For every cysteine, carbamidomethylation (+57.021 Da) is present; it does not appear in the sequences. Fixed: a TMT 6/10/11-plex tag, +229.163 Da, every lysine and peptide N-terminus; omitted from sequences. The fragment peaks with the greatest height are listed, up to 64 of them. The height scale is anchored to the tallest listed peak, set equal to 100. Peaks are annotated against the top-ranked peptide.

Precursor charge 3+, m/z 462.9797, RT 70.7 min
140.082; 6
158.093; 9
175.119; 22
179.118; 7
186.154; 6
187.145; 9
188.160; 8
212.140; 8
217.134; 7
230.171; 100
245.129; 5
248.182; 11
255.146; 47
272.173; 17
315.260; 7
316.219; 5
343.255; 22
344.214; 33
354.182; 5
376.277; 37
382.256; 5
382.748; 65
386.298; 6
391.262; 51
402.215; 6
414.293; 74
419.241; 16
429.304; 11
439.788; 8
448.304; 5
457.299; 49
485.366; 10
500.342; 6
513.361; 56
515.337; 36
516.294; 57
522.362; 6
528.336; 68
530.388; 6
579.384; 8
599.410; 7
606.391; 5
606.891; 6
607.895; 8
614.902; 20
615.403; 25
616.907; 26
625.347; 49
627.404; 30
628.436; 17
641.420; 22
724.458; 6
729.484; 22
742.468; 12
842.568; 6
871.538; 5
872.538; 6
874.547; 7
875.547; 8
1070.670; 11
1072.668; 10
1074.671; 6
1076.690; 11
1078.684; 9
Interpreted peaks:
376.277: y1+
522.362: y7++
344.214: b1+
457.299: b2+
528.336: b3+
641.420: b4+
742.468: b5+
628.436: y3-NH3+
729.484: y4-NH3+
842.568: y5-NH3+
513.361: y7-H2O++
724.458: b5-H2O+
316.219: a1+
429.304: a2+
500.342: a3+
230.171: tag ion
Candidates:
1. NLAITLRK, 99%
Modifications: only the fixed ones | Calculated monoisotopic mass: 1385.9124 Da | Share of listed intensity explained: 36%

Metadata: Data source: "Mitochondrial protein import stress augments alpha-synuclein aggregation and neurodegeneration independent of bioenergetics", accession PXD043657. The specimen is from Mus musculus. Recorded for this sample: material: spinal cord, Triton X-100 insoluble fraction; extract: 0.5% Triton X-100 insoluble fraction. Proteins were subjected to digestion with trypsin. MS instrument: Orbitrap Fusion Lumos.